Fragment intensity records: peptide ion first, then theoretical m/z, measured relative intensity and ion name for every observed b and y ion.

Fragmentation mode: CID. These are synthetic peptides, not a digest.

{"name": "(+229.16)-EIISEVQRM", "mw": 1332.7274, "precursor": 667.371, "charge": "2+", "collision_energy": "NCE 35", "peak_list": [[306.159, 4, "y2"], [331.668, 19, "y5 2+"], [359.213, 59, "b1"], [434.218, 7, "y3"], [472.297, 48, "b2"], [533.286, 74, "y4"], [585.381, 74, "b3"], [592.845, 67, "b8 2+"], [672.413, 11, "b4"], [749.361, 41, "y6"], [801.456, 100, "b5"], [862.445, 56, "y7"], [900.524, 52, "b6"], [975.529, 56, "y8"], [1028.583, 22, "b7"]]}

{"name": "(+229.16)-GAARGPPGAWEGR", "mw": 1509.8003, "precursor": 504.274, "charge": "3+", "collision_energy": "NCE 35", "peak_list": [[175.119, 2, "y1"], [232.140, 23, "y2"], [293.187, 9, "b4 2+"], [321.698, 3, "b5 2+"], [358.229, 2, "b2"], [361.183, 4, "y3"], [370.224, 1, "b6 2+"], [386.690, 2, "y7 2+"], [429.266, 4, "b3"], [435.217, 5, "y8 2+"], [447.261, 2, "b8 2+"], [482.780, 11, "b9 2+"], [547.262, 3, "y4"], [575.820, 10, "b10 2+"], [618.299, 3, "y5"], [640.341, 100, "b11 2+"], [642.388, 2, "b5"], [668.852, 17, "b12 2+"], [675.321, 4, "y6"], [772.374, 10, "y7"], [869.426, 3, "y8"], [926.448, 5, "y9"]]}

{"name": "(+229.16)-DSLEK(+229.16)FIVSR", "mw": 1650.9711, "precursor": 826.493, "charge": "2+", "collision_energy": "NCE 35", "peak_list": [[345.197, 8, "b1"], [361.219, 1, "y3"], [432.229, 4, "b2"], [474.303, 2, "y4"], [489.819, 7, "y6 2+"], [516.310, 3, "b5 2+"], [545.313, 4, "b3"], [554.340, 1, "y7 2+"], [589.845, 14, "b6 2+"], [610.882, 1, "y8 2+"], [621.372, 4, "y5"], [646.387, 23, "b7 2+"], [654.398, 100, "y9 2+"], [674.356, 9, "b4"], [695.921, 17, "b8 2+"], [739.437, 11, "b9 2+"], [978.630, 11, "y6"], [1031.614, 3, "b5"], [1107.672, 4, "y7"], [1178.682, 4, "b6"], [1220.756, 2, "y8"], [1291.766, 4, "b7"], [1307.788, 9, "y9"], [1390.835, 3, "b8"], [1477.867, 6, "b9"]]}

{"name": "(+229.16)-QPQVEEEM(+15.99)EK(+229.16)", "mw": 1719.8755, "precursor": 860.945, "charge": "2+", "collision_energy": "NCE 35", "peak_list": [[358.229, 74, "b1"], [376.276, 23, "y1"], [455.282, 3, "b2"], [505.318, 12, "y2"], [583.340, 9, "b3"], [633.808, 3, "y8 2+"], [652.354, 11, "y3"], [682.409, 43, "b4"], [781.396, 13, "y4"], [811.451, 30, "b5"], [910.439, 12, "y5"], [940.494, 13, "b6"], [1039.482, 16, "y6"], [1069.536, 23, "b7"], [1138.550, 9, "y7"], [1216.572, 5, "b8"], [1345.614, 16, "b9"], [1363.661, 100, "y9"]]}

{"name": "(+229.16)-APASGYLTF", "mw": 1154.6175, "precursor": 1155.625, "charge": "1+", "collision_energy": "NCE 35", "peak_list": [[398.260, 2, "b2"], [469.297, 11, "b3"], [543.281, 2, "y4"], [556.329, 14, "b4"], [613.351, 18, "b5"], [687.335, 2, "y6"], [758.372, 1, "y7"], [776.414, 79, "b6"], [855.425, 80, "y8"], [889.498, 100, "b7"], [990.546, 91, "b8"]]}

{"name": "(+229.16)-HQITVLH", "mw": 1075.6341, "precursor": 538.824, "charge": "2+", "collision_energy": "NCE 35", "peak_list": [[156.077, 12, "y1"], [269.161, 21, "y2"], [355.713, 10, "y6 2+"], [367.229, 4, "b1"], [368.229, 6, "y3"], [404.748, 20, "b5 2+"], [461.290, 31, "b6 2+"], [469.277, 5, "y4"], [495.288, 30, "b2"], [582.361, 1, "y5"], [608.372, 10, "b3"], [709.419, 8, "b4"], [710.420, 5, "y6"], [808.488, 38, "b5"], [921.572, 100, "b6"]]}

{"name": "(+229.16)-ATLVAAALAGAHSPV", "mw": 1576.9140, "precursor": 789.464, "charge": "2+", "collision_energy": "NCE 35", "peak_list": [[439.230, 1, "y4"], [515.339, 2, "b3"], [567.289, 1, "y6"], [614.407, 3, "b4"], [638.882, 28, "b12 2+"], [682.398, 100, "b13 2+"], [685.445, 2, "b5"], [730.925, 4, "b14 2+"], [751.410, 1, "y8"], [756.482, 3, "b6"], [827.519, 6, "b7"], [940.603, 6, "b8"], [964.521, 1, "y11"], [1011.640, 7, "b9"], [1068.661, 6, "b10"], [1139.699, 10, "b11"]]}